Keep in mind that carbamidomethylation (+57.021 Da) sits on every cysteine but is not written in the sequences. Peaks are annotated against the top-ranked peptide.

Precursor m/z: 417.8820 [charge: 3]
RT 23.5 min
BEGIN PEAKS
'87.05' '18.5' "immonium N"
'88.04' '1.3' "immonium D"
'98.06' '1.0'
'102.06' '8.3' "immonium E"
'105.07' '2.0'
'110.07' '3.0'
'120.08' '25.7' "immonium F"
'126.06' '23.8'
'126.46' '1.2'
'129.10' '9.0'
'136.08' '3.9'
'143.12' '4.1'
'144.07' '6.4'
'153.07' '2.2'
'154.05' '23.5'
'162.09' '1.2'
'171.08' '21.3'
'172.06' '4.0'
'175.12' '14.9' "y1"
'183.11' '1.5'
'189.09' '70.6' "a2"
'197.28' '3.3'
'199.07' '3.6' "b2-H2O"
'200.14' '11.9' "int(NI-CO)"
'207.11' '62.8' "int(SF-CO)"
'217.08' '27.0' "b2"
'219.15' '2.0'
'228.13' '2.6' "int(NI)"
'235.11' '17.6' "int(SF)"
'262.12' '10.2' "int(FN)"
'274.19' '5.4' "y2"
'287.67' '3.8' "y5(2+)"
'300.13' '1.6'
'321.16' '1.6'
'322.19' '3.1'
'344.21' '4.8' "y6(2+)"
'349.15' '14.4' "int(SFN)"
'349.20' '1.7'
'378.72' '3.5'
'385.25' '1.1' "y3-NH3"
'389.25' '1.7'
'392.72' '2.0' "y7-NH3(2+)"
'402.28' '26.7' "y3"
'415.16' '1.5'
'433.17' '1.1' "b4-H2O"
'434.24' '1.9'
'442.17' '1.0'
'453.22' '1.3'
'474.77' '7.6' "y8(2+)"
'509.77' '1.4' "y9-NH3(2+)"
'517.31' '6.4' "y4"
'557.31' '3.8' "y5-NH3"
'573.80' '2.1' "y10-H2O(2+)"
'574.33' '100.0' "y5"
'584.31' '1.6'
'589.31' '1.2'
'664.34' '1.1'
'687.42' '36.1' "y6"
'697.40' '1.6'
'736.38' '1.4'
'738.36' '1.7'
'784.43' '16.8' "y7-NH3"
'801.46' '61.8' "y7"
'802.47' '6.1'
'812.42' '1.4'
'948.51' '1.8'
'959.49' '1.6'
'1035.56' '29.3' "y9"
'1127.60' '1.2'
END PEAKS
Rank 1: SESFNIGDKVR
Probability correct: 99%
Other candidates: -
Matched intensity: 80%
Cleavages seen: 9 of 10
Protein match: Threonine synthase (SMACR_08873, A0A8S8ZFR0)
Measured neutral mass: 1250.624 Da

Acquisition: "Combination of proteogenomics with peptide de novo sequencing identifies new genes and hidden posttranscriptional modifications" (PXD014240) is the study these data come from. The biological source of the sample is Sordaria macrospora. Proteins were digested with trypsin.